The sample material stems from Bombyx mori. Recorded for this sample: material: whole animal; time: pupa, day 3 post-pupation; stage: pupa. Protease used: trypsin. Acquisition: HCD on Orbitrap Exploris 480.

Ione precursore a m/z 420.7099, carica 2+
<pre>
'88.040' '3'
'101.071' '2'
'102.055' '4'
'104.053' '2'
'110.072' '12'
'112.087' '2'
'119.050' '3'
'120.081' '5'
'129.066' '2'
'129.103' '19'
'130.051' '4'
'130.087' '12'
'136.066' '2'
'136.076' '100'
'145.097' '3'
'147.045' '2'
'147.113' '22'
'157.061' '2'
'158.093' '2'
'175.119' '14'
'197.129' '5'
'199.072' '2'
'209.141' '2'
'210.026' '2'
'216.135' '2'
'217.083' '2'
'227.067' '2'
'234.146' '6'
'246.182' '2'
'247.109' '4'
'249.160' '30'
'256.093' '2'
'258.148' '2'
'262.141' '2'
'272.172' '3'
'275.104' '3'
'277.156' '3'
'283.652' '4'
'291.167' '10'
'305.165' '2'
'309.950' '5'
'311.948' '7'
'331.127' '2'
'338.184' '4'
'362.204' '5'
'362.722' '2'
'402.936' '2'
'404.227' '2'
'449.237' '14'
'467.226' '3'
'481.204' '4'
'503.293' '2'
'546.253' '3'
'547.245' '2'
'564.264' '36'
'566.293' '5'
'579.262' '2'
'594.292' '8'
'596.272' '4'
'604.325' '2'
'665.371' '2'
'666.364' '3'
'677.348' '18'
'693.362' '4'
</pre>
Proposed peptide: YLDSAGSK (confident)
Mods: none
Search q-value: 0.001
Protein's organism: Bombyx mori
Precursor neutral mass: 839.405 Da
Residues the ladder does not order: none
Peak labels: 136.076 -> Imm-Y | 564.264 -> y6 | 249.160 -> a2 | 147.113 -> y1 | 129.103 -> y1-H2O | 677.348 -> y7 | 449.237 -> y5 | 130.087 -> y1-NH3 | 291.167 -> y3 | 234.146 -> y2 | 362.204 -> y4 | 546.253 -> y6-H2O | 88.040 -> Imm-D | 277.156 -> b2 | 129.066 -> internal AG | 216.135 -> y2-H2O | 331.127 -> internal DSAG | 101.071 -> internal AG-CO